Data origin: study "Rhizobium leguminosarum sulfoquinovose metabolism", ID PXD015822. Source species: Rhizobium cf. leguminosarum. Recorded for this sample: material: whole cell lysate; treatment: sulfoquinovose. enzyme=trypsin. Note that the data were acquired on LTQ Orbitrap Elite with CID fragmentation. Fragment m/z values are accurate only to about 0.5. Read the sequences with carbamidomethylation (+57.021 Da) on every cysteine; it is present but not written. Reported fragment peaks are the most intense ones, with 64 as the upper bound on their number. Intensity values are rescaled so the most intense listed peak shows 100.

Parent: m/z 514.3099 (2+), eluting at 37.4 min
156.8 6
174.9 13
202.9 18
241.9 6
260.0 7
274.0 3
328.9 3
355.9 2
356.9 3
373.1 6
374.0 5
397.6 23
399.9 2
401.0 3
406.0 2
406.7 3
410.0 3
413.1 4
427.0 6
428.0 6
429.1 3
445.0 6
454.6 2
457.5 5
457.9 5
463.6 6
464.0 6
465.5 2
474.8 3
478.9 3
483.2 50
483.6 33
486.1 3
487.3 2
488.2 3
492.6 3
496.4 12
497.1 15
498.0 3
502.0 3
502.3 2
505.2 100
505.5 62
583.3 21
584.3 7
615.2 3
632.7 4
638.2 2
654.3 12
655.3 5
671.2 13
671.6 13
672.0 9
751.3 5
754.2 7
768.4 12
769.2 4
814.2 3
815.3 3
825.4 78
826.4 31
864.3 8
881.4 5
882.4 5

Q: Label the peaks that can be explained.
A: 373.1 -> y3; 583.3 -> y5; 654.3 -> y6; 768.4 -> y7; 825.4 -> y8; 202.9 -> b2; 374.0 -> b4; 445.0 -> b5; 881.4 -> b9; 241.9 -> b3-18; 356.9 -> b4-17; 427.0 -> b5-18; 428.0 -> b5-17; 638.2 -> b7-17; 864.3 -> b9-17; 174.9 -> a2; 505.2 -> p-18^2+; 584.3 -> y5 13C; 769.2 -> y7 13C; 826.4 -> y8 13C

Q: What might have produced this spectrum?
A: TTGNAPILLK, probability 99%

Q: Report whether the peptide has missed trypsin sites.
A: No, none.

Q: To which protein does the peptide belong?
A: Peptidase S9 (A4A59_28165, A0A154ICL8, Rhizobium leguminosarum), residues 659 to 668; the same sequence is also encoded elsewhere (other genes: 9).

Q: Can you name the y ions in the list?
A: y3, y5, y6, y7 and y8.